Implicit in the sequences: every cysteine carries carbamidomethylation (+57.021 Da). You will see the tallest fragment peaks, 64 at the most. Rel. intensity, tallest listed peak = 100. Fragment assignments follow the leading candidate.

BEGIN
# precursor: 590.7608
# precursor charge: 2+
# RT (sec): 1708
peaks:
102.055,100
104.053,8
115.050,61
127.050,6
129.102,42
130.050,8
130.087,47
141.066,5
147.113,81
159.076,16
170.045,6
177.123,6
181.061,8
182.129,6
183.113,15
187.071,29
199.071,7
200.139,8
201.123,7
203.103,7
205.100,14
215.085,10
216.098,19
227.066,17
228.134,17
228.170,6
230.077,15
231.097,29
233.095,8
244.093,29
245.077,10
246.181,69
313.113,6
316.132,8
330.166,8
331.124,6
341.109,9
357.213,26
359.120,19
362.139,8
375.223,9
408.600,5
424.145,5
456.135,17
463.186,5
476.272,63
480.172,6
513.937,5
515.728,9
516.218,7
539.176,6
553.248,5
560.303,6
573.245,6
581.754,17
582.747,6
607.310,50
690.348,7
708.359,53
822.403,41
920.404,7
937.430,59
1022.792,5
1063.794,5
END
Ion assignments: 147.113 [y1+ +K], 246.181 [y2+ +V], 375.223 [y3+ +E], 476.272 [y4+ +T], 607.310 [y5+ +M], 708.359 [y6+ +T], 822.403 [y7+ +N], 937.430 [y8+ +D], 115.050 [b2+ +GG], 244.093 [b3+ +E], 359.120 [b4+ +D], 129.102 [y1-H2O+], 130.087 [y1-NH3+], 228.170 [y2-H2O+], 357.213 [y3-H2O+], 690.348 [y6-H2O+], 920.404 [y8-NH3+], 553.248 [y10-H2O++], 341.109 [b4-H2O+], 456.135 [b5-NH3+], 216.098 [a3+], 331.124 [a4+], 581.754 [prec-H2O++], 159.076 [int(GE-CO)], 187.071 [int(GE)], 203.103 [int(TE-CO)], 205.100 [int(TM-CO)], 215.085 [int(TM-H2O)], 227.066 [int(ED-H2O)], 230.077 [int(DN)], 231.097 [int(TE)], 233.095 [int(TM)], 245.077 [int(ED)], 330.166 [int(TEV)], 362.139 [int(MTE)], 463.186 [int(TMTE)], 102.055 [imm(E)], 104.053 [imm(M)]
Assignment: GGEDNTMTEVK (0.99)
Modified residues: none; Calculated mass: 1179.5078 Da; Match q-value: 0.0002; From protein: BMA-HRP-2, isoform a (Bma-hrp-2, A0A0I9NB42); Residues the ladder does not order: none

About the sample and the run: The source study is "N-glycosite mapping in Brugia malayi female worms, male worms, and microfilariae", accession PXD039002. Taxonomy: Brugia malayi. Conditions of this sample: material: whole worms; time: adult female; treatment: PNGase F deglycosylation in 18O water; extract: total tryptic peptides (no enrichment). Digestion was done with trypsin. Acquisition: HCD on Q Exactive.